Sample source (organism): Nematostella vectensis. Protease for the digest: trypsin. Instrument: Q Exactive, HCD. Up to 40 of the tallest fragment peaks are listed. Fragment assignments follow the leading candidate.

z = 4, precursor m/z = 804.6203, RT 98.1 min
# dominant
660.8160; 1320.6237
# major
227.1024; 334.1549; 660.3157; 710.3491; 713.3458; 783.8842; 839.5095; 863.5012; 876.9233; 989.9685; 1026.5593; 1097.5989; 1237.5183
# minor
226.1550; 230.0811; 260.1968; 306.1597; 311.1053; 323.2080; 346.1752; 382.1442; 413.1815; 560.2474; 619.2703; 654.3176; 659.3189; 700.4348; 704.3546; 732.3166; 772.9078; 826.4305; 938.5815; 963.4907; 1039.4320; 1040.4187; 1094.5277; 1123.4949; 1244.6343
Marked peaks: 713.3458 is y6; 826.4305 is y7 +L; 963.4907 is y8 +H; 1094.5277 is y9 +M; 1320.6237 is y11 +PE; 660.8160 is y11 2+; 710.3491 is y12 2+ +V; 783.8842 is y13 2+ +F; 876.9233 is y14 2+ +W; 989.9685 is y16 2+ +PE; 660.3157 is y16 3+; 1123.4949 is b11; 619.2703 is b12 2+ +N; 732.3166 is b14 2+ +PE; 226.1550 is PK internal; 227.1024 is PE internal; 306.1597 is WF-CO internal; 323.2080 is PPK internal; 334.1549 is WF internal; 413.1815 is PEW internal; 560.2474 is PEWF internal; 659.3189 is PEWFV internal
Best hit: TPPKPEDDGGENPEWFVPEMHLSNYTTK
Confidence in the match: fairly confident
Theoretical neutral mass: 3214.4553 Da; Precursor mass error: -1.0 ppm; Intensity explained: 61%